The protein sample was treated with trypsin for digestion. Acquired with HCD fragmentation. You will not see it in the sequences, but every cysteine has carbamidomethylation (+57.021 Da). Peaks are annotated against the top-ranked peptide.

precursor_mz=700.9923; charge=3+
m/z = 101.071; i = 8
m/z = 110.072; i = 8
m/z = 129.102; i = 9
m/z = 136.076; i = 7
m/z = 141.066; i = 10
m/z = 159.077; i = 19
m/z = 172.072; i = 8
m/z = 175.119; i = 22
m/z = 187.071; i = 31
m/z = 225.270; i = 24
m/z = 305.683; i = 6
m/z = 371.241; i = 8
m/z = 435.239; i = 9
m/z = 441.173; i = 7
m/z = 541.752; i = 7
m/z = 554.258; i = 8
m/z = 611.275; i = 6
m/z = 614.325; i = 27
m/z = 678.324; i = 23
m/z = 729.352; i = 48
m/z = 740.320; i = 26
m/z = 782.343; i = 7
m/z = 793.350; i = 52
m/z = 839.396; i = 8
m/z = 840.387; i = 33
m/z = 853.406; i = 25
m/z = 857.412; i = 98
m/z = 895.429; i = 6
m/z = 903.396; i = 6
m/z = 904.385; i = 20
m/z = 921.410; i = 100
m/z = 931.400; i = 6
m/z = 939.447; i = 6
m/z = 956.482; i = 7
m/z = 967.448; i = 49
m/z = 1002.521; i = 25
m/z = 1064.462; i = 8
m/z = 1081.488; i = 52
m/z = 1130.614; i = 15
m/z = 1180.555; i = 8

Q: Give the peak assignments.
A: y1 +R 175.119 | y3 +M[Oxidation]L 435.239 | y5 +NE 678.324 | y6 +D 793.350 | y7 +Q 921.410 | b2 +GE 187.071 | b6 611.275 | b7 +E 740.320 | b8 +L 853.406 | b9 +N 967.448 | b10 +N 1081.488 | b11 +V 1180.555 | y3-CH4SO 371.241 | y5-CH4SO 614.325 | y6-CH4SO 729.352 | y7-CH4SO 857.412 | y7-H2O 903.396 | y7-NH3 904.385 | y8-CH4SO 956.482 | b10-NH3 1064.462 | a2 159.077 | a9 939.447 | internal SSHE 441.173 | immonium Q 101.071 | immonium H 110.072

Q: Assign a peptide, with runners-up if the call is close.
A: GEISSHELNNVQDNEM[Oxidation]LR 99%

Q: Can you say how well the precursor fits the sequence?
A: Error in ppm: +0.4 (calculated m/z 700.9920).

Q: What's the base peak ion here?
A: The peak at m/z 921.410 is the ion y7, which here means the last 7 residues (QDNEMLR), charge 1+.

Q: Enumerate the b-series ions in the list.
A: b2, b6, b7, b8, b9, b10 and b11.